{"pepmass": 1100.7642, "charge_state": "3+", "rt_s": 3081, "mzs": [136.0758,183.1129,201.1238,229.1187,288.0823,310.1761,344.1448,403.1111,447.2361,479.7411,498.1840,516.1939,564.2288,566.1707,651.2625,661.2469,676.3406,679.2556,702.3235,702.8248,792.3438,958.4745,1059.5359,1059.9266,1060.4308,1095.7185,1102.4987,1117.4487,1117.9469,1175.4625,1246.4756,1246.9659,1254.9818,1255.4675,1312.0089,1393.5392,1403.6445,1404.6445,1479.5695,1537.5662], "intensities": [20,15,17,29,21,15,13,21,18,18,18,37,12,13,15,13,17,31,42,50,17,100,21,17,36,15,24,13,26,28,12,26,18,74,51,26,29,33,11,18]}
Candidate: LDDGDYLC(cam)DDGC(cam)HNSC(cam)PSC(cam)TPGQTQHYK (probable, 90%)
Mods: carbamidomethylation on C8, carbamidomethylation on C12, carbamidomethylation on C16 and carbamidomethylation on C19; Elemental formula: C132H194N40O52S4; Mass error: +1.8 ppm; From protein: Mucin-2 (Fcgbp, E9Q9C6); Taxon: Mus musculus; Neutral mass: 3299.271 Da
Fragment matches: 136.0758 = immonium Y, 201.1238 = a(2), 229.1187 = b(2), 288.0823 = int. DDG, 310.1761 = y(2), 344.1448 = b(3), 403.1111 = int. DDGD, 447.2361 = y(3), 479.7411 = y(8) 2+, 498.1840 = b(5)-H2O, 516.1939 = b(5), 651.2625 = a(6), 661.2469 = b(6)-H2O, 676.3406 = y(5), 679.2556 = b(6), 702.3235 = y(12) 2+, 702.8248 = y(12) 2+ isotope, 792.3438 = b(7), 958.4745 = y(8), 1059.5359 = y(9), 1059.9266 = y(18) 2+, 1060.4308 = y(18) 2+ isotope, 1117.4487 = y(19) 2+, 1117.9469 = y(19) 2+ isotope, 1246.4756 = y(21)-NH3 2+, 1254.9818 = y(21) 2+, 1403.6445 = y(12), 1404.6445 = y(12) isotope

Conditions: Sample organism: Mus musculus. Conditions of this sample: genotype: wild type; health: healthy. Proteins were subjected to digestion with trypsin. Precursors were fragmented using HCD; instrument: Q Exactive HF-X.